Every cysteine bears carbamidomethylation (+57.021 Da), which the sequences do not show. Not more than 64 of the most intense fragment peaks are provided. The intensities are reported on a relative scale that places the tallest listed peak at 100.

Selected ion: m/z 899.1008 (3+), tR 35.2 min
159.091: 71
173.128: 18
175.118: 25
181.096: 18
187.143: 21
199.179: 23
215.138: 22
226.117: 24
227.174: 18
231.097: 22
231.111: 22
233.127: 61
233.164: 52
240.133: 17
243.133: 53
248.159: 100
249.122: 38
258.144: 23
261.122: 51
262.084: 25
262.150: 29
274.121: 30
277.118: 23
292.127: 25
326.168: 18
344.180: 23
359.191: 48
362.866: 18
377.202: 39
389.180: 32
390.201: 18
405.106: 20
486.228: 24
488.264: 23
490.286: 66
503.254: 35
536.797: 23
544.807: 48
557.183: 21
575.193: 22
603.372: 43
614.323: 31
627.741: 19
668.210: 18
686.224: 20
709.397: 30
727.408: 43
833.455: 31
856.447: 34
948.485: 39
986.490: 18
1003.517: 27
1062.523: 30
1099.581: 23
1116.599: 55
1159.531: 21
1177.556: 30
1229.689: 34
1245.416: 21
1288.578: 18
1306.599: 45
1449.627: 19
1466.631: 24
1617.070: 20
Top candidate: KENNKIEFLLCEDNDTELLETK 99%
Modified residues: only the fixed ones
Formula: C115H187N29O43S
Calculated monoisotopic mass: 2694.3058 Da
Explained intensity: 60%
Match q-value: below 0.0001
From protein: Apyrase (Fjoh_5031, A5F9T9)
Measured neutral mass: 2694.281 Da
Order not shown by the fragments: K1-E2, T16-E17, T21-K22
Peaks accounted for:
- 199.179: LL-CO internal
- 215.138: IE-CO internal
- 227.174: LL internal
- 231.097: TE internal
- 240.133: b2-H2O
- 243.133: IE internal
- 248.159: y2
- 249.122: EF-CO internal
- 258.144: b2
- 274.121: LC internal
- 277.118: EF internal
- 326.168: TEL-H2O internal
- 344.180: TEL internal
- 359.191: y3-H2O
- 377.202: y3
- 390.201: IEF internal
- 405.106: CED internal
- 486.228: b4
- 490.286: y4
- 603.372: y5
- 614.323: b5
- 709.397: b6-H2O
- 727.408: b6
- 833.455: y7
- 856.447: b7
- 948.485: y8
- 986.490: b8-NH3
- 1003.517: b8
- 1062.523: y9
- 1099.581: b9-NH3
- 1116.599: b9
- 1177.556: y10
- 1229.689: b10
- 1288.578: y11-H2O
- 1306.599: y11
- 1466.631: y12

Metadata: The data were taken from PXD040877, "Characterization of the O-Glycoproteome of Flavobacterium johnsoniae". The sample was sourced from Flavobacterium johnsoniae UW101. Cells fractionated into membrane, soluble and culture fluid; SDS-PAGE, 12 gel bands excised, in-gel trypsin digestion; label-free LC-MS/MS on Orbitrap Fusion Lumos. Proteolysis: trypsin. Acquisition was done on Orbitrap Fusion Lumos.